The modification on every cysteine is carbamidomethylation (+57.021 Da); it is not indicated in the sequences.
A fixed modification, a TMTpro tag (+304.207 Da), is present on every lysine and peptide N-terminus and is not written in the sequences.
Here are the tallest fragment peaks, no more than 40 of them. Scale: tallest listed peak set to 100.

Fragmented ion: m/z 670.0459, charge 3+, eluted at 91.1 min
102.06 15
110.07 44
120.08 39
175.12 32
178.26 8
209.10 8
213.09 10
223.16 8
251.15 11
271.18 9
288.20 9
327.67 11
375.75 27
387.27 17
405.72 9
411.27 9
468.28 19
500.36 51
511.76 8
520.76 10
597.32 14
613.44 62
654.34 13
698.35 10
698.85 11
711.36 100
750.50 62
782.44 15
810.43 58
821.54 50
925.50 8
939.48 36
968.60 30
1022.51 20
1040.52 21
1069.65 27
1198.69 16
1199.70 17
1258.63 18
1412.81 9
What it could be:
1. YEGGVETFAHLIVLR (prob. 0.99)
Molecular formula: C87[13C]7H147N21[15N]2O25 | Calculated mass: 2007.1114 Da | Mass error: +2.2 ppm | Bond coverage: 14 of 14 | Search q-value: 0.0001 | From protein: Alpha-1-acid glycoprotein 1 (Orm1, Q60590) | Location: 110-124 | Taxon: Mus musculus | Precursor neutral mass: 2007.116 Da
Explained peaks: 102.06 is immonium E; 110.07 is immonium H; 120.08 is immonium F; 175.12 is y1+; 209.10 is internal-AH; 223.16 is internal-HL-CO; 251.15 is internal-HL; 271.18 is y2-NH3+; 288.20 is y2+; 375.75 is y6++; 387.27 is y3+; 411.27 is y7++; 468.28 is b1+; 500.36 is y4+; 597.32 is b2+; 613.44 is y5+; 654.34 is b3+; 698.35 is b10++; 698.85 is b10++ isotope; 711.36 is b4+; 750.50 is y6+; 782.44 is a5+; 810.43 is b5+; 821.54 is y7+; 939.48 is b6+; 968.60 is y8+; 1022.51 is b7-H2O+; 1040.52 is b7+; 1069.65 is y9+; 1198.69 is y10+; 1199.70 is y10+ isotope; 1258.63 is b9+

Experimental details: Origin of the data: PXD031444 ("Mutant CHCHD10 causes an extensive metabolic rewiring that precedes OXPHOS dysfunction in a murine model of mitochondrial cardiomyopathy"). Species: Mus musculus. Conditions of this sample: material: heart. Digestion was done with trypsin. The mass spectrometer used was Orbitrap Fusion Lumos, with HCD as the fragmentation method.